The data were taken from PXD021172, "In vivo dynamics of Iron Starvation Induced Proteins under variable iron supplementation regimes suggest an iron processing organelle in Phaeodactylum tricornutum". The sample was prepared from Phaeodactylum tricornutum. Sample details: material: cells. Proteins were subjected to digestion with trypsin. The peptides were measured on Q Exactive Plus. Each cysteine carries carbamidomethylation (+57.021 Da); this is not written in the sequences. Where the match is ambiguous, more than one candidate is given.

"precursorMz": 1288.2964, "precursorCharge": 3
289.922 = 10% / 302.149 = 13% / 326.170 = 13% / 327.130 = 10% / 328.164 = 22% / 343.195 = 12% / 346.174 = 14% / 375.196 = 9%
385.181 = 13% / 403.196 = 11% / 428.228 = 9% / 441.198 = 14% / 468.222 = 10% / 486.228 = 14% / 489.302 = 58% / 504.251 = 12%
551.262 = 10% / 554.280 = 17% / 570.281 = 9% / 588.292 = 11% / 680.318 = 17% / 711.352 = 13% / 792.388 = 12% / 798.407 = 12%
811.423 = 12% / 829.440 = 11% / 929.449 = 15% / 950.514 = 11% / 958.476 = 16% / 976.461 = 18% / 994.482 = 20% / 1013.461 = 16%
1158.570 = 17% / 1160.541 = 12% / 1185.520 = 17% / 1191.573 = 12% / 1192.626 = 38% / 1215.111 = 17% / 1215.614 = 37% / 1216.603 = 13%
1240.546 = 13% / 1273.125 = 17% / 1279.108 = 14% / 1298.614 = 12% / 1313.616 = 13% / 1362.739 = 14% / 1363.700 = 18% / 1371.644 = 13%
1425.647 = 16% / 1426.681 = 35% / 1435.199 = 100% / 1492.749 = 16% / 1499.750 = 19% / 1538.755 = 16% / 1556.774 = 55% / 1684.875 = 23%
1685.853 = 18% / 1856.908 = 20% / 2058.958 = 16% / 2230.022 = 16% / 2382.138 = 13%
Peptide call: not identified
Observed mass: 3861.867 Da